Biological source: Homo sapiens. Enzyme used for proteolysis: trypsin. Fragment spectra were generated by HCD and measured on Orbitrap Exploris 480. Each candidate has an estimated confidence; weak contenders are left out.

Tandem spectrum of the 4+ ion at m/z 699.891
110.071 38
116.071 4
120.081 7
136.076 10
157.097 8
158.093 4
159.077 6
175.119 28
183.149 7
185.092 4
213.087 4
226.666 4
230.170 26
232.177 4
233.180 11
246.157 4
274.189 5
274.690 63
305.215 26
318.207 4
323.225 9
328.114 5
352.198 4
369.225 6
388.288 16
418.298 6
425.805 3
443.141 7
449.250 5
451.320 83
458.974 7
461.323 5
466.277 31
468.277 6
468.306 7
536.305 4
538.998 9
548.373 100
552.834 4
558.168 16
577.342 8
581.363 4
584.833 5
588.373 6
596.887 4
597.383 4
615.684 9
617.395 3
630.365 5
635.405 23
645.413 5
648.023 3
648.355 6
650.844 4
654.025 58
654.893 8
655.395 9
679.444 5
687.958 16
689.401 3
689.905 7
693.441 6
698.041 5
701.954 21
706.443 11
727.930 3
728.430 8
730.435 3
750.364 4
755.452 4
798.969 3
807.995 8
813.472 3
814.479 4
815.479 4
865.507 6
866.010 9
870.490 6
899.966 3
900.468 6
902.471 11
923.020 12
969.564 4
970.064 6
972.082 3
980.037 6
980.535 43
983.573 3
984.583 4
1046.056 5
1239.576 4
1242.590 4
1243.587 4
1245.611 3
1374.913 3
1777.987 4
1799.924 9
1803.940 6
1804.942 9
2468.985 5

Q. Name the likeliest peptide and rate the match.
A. {"(+304.21)-RK(+304.21)ELGPLPDDDDMASPK(+304.21)": "confident"}

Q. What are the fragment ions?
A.
y1 451.32
y2 548.37
y2^2+ 274.69
y3 635.41
y3^2+ 318.21
y4 706.44
b5^2+ 596.89
b6^2+ 645.41
b7^2+ 701.95
b7^3+ 468.31
b9^2+ 808.00
b9^3+ 539.00
b10^2+ 865.51
b10^3+ 577.34
b11^2+ 923.02
b11^3+ 615.68
b12^2+ 980.54
b12^3+ 654.03
b13^2+ 1046.06
y3-H2O 617.40
b5-NH3^2+ 588.37
b7-NH3^2+ 693.44
internal SP-CO 157.10
internal AS 159.08
internal SP 185.09
internal PD 213.09
internal PDD 328.11
internal PDDD 443.14
internal PDDDD 558.17
intact tag 305.22
b10^2+ iso1 866.01